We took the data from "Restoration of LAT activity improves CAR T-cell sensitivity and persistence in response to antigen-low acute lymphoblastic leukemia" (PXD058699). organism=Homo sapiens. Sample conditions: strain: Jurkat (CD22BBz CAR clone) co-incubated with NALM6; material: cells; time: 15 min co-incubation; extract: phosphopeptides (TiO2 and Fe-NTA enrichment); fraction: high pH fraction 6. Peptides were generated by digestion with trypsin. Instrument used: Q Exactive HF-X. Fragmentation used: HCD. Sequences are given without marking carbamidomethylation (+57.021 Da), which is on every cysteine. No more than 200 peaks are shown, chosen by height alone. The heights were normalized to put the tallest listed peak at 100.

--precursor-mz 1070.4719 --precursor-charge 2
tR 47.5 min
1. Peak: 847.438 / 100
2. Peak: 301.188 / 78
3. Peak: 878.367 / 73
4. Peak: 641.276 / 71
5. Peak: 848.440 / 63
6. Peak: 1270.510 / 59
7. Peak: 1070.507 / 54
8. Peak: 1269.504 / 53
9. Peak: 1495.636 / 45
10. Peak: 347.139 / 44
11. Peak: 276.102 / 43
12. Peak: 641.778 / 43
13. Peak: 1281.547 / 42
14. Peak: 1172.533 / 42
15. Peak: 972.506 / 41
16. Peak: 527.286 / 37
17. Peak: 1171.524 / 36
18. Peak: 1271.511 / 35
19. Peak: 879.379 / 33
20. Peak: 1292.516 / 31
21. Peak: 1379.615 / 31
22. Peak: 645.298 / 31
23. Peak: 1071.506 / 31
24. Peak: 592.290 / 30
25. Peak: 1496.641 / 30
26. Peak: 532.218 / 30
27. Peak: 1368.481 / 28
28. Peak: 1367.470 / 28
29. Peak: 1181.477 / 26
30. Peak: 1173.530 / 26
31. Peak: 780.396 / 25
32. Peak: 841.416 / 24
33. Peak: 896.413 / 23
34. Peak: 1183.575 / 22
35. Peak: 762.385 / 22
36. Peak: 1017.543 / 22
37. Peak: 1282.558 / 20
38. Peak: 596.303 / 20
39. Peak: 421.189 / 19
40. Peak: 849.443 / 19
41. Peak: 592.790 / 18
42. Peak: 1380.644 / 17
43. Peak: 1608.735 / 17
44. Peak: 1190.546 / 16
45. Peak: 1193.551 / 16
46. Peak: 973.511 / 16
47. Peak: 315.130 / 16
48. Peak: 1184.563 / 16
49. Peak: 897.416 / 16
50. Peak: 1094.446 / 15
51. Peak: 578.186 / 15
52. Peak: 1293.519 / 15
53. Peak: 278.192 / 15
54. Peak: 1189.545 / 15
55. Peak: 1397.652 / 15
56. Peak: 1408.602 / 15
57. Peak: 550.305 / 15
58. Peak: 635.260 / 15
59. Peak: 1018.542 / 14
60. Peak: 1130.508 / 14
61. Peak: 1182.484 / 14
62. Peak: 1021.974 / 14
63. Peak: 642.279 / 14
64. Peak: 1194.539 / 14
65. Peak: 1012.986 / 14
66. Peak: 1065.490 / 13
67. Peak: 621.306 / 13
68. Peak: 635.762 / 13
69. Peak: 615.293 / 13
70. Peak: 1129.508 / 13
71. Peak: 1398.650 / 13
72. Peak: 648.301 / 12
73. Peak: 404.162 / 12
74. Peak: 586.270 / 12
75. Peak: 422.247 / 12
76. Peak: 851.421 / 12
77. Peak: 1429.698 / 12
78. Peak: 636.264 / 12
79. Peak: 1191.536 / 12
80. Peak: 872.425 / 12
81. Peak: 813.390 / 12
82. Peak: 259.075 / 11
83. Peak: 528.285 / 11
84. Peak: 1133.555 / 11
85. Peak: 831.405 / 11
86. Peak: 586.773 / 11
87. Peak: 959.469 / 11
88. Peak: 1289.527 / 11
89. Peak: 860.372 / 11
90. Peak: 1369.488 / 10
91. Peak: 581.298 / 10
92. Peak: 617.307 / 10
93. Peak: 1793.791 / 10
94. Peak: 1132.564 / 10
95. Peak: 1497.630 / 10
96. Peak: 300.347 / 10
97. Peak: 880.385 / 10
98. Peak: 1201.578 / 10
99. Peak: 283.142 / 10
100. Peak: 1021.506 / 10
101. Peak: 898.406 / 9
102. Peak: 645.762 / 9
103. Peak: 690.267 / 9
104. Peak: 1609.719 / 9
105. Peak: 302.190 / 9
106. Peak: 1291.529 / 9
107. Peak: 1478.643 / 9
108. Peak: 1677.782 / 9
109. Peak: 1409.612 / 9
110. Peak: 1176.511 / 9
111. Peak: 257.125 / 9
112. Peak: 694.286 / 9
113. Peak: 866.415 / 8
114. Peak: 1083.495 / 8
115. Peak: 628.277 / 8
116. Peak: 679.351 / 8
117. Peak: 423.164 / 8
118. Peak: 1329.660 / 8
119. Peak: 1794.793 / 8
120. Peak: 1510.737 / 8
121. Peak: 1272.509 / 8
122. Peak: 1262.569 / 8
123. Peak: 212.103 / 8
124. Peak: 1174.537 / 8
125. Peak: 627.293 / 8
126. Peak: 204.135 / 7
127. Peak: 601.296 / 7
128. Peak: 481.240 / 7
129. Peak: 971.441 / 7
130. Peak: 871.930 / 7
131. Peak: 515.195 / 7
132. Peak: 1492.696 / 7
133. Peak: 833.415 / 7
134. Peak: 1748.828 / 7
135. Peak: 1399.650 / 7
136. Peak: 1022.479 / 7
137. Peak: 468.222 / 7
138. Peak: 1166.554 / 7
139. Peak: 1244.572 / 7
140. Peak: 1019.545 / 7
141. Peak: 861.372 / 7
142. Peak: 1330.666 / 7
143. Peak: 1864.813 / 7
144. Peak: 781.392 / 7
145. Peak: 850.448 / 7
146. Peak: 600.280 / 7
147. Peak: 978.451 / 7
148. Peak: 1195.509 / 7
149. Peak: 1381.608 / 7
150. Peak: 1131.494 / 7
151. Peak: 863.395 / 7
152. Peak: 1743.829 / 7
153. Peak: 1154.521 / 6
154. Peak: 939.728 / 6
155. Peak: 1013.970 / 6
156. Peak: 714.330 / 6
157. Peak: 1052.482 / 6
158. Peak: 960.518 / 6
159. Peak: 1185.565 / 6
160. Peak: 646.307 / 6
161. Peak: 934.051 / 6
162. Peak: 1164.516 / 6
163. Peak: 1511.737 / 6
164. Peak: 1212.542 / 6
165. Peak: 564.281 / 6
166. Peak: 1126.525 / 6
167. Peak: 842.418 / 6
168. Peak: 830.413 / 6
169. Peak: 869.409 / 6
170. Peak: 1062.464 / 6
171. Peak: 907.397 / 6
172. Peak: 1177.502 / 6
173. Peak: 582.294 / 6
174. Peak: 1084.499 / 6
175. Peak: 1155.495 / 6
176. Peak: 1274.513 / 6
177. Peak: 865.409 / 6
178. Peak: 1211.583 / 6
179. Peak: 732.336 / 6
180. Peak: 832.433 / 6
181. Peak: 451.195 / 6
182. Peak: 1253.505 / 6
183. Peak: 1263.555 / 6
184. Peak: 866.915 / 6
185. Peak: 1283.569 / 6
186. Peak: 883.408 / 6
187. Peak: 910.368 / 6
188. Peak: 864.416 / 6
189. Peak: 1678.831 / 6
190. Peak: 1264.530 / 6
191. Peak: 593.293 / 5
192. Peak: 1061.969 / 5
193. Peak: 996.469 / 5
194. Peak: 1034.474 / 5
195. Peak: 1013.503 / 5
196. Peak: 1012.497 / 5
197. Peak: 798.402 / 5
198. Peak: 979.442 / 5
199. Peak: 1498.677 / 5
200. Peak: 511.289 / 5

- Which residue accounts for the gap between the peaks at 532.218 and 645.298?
  The spacing comes out at 113.080. That corresponds to leucine or isoleucine (L/I), residue mass 113.084.

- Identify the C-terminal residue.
  K, lysine.

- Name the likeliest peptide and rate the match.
  M[Oxidation]QAGQISVQSSEPSS[Phospho]PEPGK (near certain)

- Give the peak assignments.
  204.14 y2, 212.10 b2-CH4SO, 257.13 QAG internal, 259.08 b2-NH3, 276.10 b2, 283.14 b3-CH4SO, 301.19 y3, 302.19 y3 isotope, 347.14 b3, 404.16 b4, 468.22 b5-CH4SO, 515.20 b5-NH3, 527.29 y5, 528.29 y5 isotope, 532.22 b5, 578.19 PSS[Phospho]PE internal, 596.30 y6-H3PO4, 617.31 a6, 627.29 b6-H2O, 628.28 b6-NH3, 645.30 b6, 646.31 b6 isotope, 694.29 y6, 714.33 b7-H2O, 732.34 b7, 780.40 y8-H3PO4, 813.39 b8-H2O, 831.41 b8, 860.37 y16-NH3++, 878.37 y8, 959.47 b9, 996.47 y10-H3PO4, 1083.50 y11-H3PO4, 1084.50 y11-H3PO4 isotope, 1094.45 y10, 1181.48 y11, 1182.48 y11 isotope, 1244.57 b12-H2O, 1262.57 b12, 1291.53 y12-H2O, 1292.52 y12-NH3, 1293.52 y12-NH3 isotope, 1397.65 y14-H3PO4, 1398.65 y14-H3PO4 isotope, 1399.65 y14-H3PO4 2nd isotope, 1408.60 y13, 1409.61 y13 isotope, 1495.64 y14, 1496.64 y14 isotope, 1510.74 y15-H3PO4, 1511.74 y15-H3PO4 isotope, 1608.74 y15, 1793.79 y17, 1794.79 y17 isotope

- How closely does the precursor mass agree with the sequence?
  Compared with the calculated m/z (1070.4668), the error amounts to +4.7 ppm.

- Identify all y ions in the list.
  y2, y3, y5, y6, y8, y10, y11, y13, y14, y15 and y17.